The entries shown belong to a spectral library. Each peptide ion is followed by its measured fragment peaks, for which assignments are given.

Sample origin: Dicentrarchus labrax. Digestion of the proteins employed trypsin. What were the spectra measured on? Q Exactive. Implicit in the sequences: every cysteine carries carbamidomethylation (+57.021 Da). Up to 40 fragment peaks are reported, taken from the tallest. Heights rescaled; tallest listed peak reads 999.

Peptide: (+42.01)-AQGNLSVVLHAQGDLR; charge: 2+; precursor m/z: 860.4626
BEGIN PEAKS
120.081;142
136.076;539
175.119;294 y1
190.053;484
242.113;519 b2
255.097;197
283.103;137
288.203;999 y2
299.135;231 b3
300.129;205 int(QGN)
319.096;478
320.160;111
334.176;222
368.156;113
368.182;126
404.184;110
413.177;298 b4
432.177;288
432.205;266
460.251;117 y4
526.262;645 b5
595.242;159
647.292;302
659.346;402 y6
694.351;158 b7-H2O
784.352;325
796.407;568 y7
828.395;157
897.431;272
909.488;533 y8
914.505;590
1008.557;668 y9
1012.464;362
1074.536;310
1107.631;263 y10
1125.546;380
1175.585;501
1194.659;530 y11
1288.627;352
1307.741;125 y12
END PEAKS
Match confidence: confident, 99%

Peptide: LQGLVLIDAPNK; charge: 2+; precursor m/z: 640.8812
BEGIN PEAKS
101.071;225 Q immonium
102.055;205
110.072;360
120.081;720
129.102;634 y1-H2O
130.086;253 y1-NH3
131.118;861
136.076;673
147.113;309 y1
155.081;221
159.091;200
169.097;140 int(AP)
175.119;193
185.165;183
197.128;175
199.180;138
201.123;323 int(ID-CO)
208.097;182
212.103;153 int(PN)
225.123;399 b2-NH3
229.118;382 int(ID)
242.150;693 b2
270.181;243 int(GLV)
299.171;965 b3
300.155;214 int(IDA)
341.182;183 y3-NH3
358.208;999 y3
383.264;183 int(GLVL)
384.261;214
429.245;651 y4
469.313;176
518.760;196
544.272;366 y5
575.334;148 y11-H2O²⁺
631.307;152
657.357;360 y6
736.345;146
770.440;549 y7
869.507;442 y8
1039.613;670 y10
END PEAKS
Match confidence: confident, 99%

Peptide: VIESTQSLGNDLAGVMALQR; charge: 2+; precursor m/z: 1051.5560
BEGIN PEAKS
175.119;192 y1
185.165;363 a2
213.160;239 b2
217.082;52 int(ES)
230.114;68 int(TQ)
243.134;58 int(IE)
282.109;71
299.136;58 int(STQ-H2O)
300.119;105
303.178;110 y2
317.146;72 int(STQ)
342.203;126 b3
416.261;174 y3
428.178;76
487.299;171 y4
494.262;105
610.281;61
618.341;389 y5
717.410;103 y6
727.364;53 b7-H2O
774.430;422 y7
845.464;355 y8
958.549;282 y9
1073.580;117 y10
1129.519;59
1187.621;155 y11
1227.619;48 y12-NH3
1244.644;999 y12
1357.726;295 y13
1397.591;104
1427.735;66 y14-NH3
1444.758;376 y14
1554.812;56 y15-H2O
1555.806;84 y15-H2O 13C
1556.789;61
1572.823;74 y15
1573.819;108 y15 13C
1673.870;55 y16
1760.891;80 y17
1889.940;50 y18
END PEAKS
Match confidence: fairly confident, 90%